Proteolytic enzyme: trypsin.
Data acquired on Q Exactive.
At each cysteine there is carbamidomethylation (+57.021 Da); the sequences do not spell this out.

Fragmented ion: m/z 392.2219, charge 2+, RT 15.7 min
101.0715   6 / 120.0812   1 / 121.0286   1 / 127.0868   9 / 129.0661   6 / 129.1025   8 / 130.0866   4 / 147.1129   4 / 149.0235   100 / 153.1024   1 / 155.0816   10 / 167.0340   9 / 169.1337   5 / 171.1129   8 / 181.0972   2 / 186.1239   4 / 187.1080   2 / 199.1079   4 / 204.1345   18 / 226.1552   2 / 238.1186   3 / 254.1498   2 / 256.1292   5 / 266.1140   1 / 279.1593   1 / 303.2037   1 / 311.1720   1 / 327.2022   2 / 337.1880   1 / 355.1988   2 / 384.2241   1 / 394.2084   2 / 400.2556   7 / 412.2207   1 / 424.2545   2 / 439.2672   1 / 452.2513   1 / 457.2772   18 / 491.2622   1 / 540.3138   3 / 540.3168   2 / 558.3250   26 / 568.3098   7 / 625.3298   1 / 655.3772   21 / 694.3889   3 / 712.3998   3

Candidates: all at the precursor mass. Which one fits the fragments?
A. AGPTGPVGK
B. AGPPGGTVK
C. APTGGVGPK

The answer is A, AGPTGPVGK. The b and y ions that match come to 9 for A, 5 for B and 4 for C.

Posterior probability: 99%
Matched peaks: 101.0715 [a2], 129.0661 [b2], 129.1025 [y1-H2O], 130.0866 [y1-NH3], 147.1129 [y1], 186.1239 [y2-H2O], 187.1080 [y2-NH3], 204.1345 [y2], 238.1186 [int(GPT-H2O)], 254.1498 [int(GPV)], 256.1292 [int(GPT)], 303.2037 [y3], 311.1720 [int(GPVG)], 355.1988 [int(TGPV)], 400.2556 [y4], 452.2513 [int(PTGPV)], 457.2772 [y5], 540.3138 [y6-H2O], 558.3250 [y6], 655.3772 [y7], 694.3889 [y8-H2O], 712.3998 [y8]